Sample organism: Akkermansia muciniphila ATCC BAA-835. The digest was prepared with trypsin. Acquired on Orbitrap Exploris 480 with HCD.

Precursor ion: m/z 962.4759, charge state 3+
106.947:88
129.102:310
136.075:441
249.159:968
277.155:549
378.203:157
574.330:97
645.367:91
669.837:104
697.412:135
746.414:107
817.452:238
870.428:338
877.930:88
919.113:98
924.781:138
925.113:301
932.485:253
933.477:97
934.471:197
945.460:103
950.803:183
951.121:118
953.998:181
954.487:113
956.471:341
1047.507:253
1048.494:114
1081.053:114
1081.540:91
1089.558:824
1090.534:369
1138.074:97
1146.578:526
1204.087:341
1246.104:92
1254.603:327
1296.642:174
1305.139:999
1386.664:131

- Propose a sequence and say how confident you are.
  LYTTDNPNVLRMEYKDDATAGNGAKK
Confidence: 0.99

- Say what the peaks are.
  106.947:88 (none)
129.102:310 (y1-H2O+)
136.075:441 (Imm-Y)
249.159:968 (a2+)
277.155:549 (b2+)
378.203:157 (b3+)
574.330:97 (y6+)
645.367:91 (y7+)
669.837:104 (y13++)
697.412:135 (none)
746.414:107 (y8+)
817.452:238 (y9+)
870.428:338 (y24+++)
877.930:88 (y16++)
919.113:98 (none)
924.781:138 (y25+++)
925.113:301 (y25+++ isotope)
932.485:253 (y10+)
933.477:97 (none)
934.471:197 (y17++)
945.460:103 (none)
950.803:183 (none)
951.121:118 (none)
953.998:181 (none)
954.487:113 (none)
956.471:341 (p-H2O+++)
1047.507:253 (y11+)
1048.494:114 (none)
1081.053:114 (none)
1081.540:91 (none)
1089.558:824 (y20++)
1090.534:369 (none)
1138.074:97 (y21-NH3++)
1146.578:526 (y21++)
1204.087:341 (y22++)
1246.104:92 (y23-NH3++)
1254.603:327 (y23++)
1296.642:174 (none)
1305.139:999 (y24++)
1386.664:131 (y25++)